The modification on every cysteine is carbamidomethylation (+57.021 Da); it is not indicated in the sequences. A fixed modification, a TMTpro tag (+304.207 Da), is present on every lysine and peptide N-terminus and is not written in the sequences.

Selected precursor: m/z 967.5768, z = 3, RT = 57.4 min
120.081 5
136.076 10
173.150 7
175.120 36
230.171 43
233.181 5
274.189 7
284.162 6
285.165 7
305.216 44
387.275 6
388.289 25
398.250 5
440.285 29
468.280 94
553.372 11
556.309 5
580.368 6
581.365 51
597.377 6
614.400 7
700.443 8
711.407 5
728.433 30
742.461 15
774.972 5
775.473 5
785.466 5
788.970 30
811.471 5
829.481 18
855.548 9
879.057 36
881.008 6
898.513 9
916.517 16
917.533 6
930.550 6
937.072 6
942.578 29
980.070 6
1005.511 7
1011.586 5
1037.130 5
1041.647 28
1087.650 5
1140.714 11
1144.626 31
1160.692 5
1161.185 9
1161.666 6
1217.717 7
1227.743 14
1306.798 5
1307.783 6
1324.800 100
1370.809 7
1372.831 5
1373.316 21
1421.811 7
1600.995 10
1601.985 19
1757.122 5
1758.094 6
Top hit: YIFTSLDKPSVVSLQNLIVR, 99%
Modifications: only the fixed ones
Formula: C122[13C]14H224N28[15N]4O36
Monoisotopic mass: 2899.7032 Da
Error: +1.8 ppm
Share of listed intensity explained: 76%
Bonds covered: 17 of 19
Residues the ladder does not order: L6-D7, N16-L17
Labelled peaks:
120.08	imm F
136.08	imm Y
175.12	y1
274.19	y2
284.16	internal PSV
305.22	tag ion
387.28	y3
440.29	a1
468.28	b1
553.37	a2
581.37	b2
597.38	y5-17
614.40	y5
700.44	a3
728.43	b3
742.46	y6
788.97	b8^2+
811.47	b4-18
829.48	b4
855.55	y7
879.06	y13^2+
881.01	b10^2+
898.51	b5-18
916.52	b5
930.55	b11^2+
942.58	y8
980.07	b12^2+
1011.59	b6-18
1041.65	y9
1140.71	y10
1144.63	b7
1160.69	y18^2+
1161.19	y18^2+ iso1
1227.74	y11
1306.80	y12-18
1307.78	y12-17
1324.80	y12
1757.12	y13

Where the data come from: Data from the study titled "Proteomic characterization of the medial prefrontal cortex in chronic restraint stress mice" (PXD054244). The analysed material came from Mus musculus. Sample details: material: medial prefrontal cortex. The enzyme used for digestion was trypsin. MS used: Orbitrap Fusion Lumos.